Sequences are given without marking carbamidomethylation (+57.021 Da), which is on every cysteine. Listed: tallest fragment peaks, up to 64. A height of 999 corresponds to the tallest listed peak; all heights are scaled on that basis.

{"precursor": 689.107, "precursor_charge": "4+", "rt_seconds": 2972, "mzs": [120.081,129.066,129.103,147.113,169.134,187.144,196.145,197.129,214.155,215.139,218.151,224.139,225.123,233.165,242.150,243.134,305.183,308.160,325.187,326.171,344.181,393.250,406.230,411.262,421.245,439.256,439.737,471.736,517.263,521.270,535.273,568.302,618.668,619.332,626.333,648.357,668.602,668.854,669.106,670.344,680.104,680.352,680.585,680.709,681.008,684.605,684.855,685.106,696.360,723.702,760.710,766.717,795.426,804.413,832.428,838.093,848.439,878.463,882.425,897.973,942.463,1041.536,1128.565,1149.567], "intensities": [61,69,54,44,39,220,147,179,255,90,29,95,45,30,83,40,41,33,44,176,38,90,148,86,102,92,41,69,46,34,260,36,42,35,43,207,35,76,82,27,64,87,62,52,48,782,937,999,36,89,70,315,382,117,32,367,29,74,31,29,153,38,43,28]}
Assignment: QITIEEGEQRAKELSVM[+15.9949]FIETSAK (prob. 99%)
Modified residues: oxidation on M17 | Elemental formula: C118H197N31O42S | Calculated mass: 2752.3953 Da | Backbone bonds with an ion: 15 of 23 | From protein: Ras-related protein Rab-6B (RAB6B, Q9NRW1) | Protein positions: 135-158 | Stretches of unproven order: Q1-I2, E6-E8, Q9-L14
Identified fragments:
m/z 147.113: y1
m/z 218.151: y2
m/z 305.183: y3
m/z 406.230: y4
m/z 535.273: y5
m/z 648.357: y6
m/z 795.426: y7
m/z 942.463: y8
m/z 471.736: y8^2
m/z 1041.536: y9
m/z 521.270: y9^2
m/z 1128.565: y10
m/z 618.668: y16^3
m/z 723.702: y19^3
m/z 1149.567: y20^2
m/z 766.717: y20^3
m/z 804.413: y21^3
m/z 838.093: y22^3
m/z 242.150: b2
m/z 129.103: y1-H2O
m/z 517.263: y5-H2O
m/z 878.463: y8-CH4SO
m/z 439.737: y8-CH4SO^2
m/z 224.139: b2-H2O
m/z 225.123: b2-NH3
m/z 325.187: b3-H2O
m/z 326.171: b3-NH3
m/z 439.256: b4-NH3
m/z 568.302: b5-NH3
m/z 696.360: b6-H2O
m/z 882.425: b8-H2O
m/z 848.439: b15-NH3^2
m/z 897.973: b16-NH3^2
m/z 214.155: a2
m/z 684.605: parent-H2O^4
m/z 684.855: parent-NH3^4
m/z 187.144: internal IT-CO
m/z 197.129: internal IT-H2O
m/z 215.139: internal IT
m/z 243.134: internal IE
m/z 344.181: internal TIE
m/z 120.081: imm(F)
m/z 685.106: parent-NH3^4 13C

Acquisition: The origin of the sample is Homo sapiens. The proteins had been digested by trypsin. The data were collected using HCD fragmentation.